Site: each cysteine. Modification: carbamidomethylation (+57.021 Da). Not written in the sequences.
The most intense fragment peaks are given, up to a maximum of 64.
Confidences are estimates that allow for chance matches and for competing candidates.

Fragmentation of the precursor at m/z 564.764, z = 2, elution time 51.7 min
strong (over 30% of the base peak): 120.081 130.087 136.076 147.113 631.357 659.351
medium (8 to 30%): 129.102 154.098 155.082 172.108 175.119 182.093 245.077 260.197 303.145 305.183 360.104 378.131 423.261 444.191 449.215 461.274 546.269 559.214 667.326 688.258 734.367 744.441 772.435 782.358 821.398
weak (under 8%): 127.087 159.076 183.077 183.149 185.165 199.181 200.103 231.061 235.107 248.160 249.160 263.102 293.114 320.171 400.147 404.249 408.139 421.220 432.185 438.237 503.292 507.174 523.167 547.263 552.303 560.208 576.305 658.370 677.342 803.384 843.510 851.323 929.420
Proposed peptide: QAFDDEYLK
Confidence: confident, 99%
Could also be: none close
Molecular formula: C51H73N11O18; Theoretical neutral mass: 1127.5135 Da; Bonds covered: 7 of 8; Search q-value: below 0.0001; Source protein: Threonine synthase (thrC, B4F2U9); Position in protein: 195-203; Precursor neutral mass: 1127.513 Da; Order taken from the database: Q1-A2
What each peak is:
immonium F	120.081
y1-H2O+	129.102
y1-NH3+	130.087
immonium Y	136.076
y1+	147.113
a2+	172.108
b2-H2O+	182.093
b2-NH3+	183.077
b2+	200.103
int. DD	231.061
int. FD-CO	235.107
int. DE	245.077
y2+	260.197
int. FD	263.102
int. EY	293.114
int. DDE	360.104
int. FDD	378.131
int. DEY	408.139
y3+	423.261
b4-H2O+	444.191
int. FDDE	507.174
int. DDEY	523.167
y4+	552.303
b5-H2O+	559.214
y5+	667.326
b6-H2O+	688.258
y6+	782.358
b7-H2O+	851.323
y7+	929.420

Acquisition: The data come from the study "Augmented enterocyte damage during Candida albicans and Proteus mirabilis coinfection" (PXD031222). Species listed for the study: Candida albicans and Proteus mirabilis HI4320. Sample details: strain: HI4320; medium: KBM cell culture medium; treatment: none (unconditioned medium); time: 5 h. Enzyme: trypsin. For these measurements the instrument was Q Exactive HF.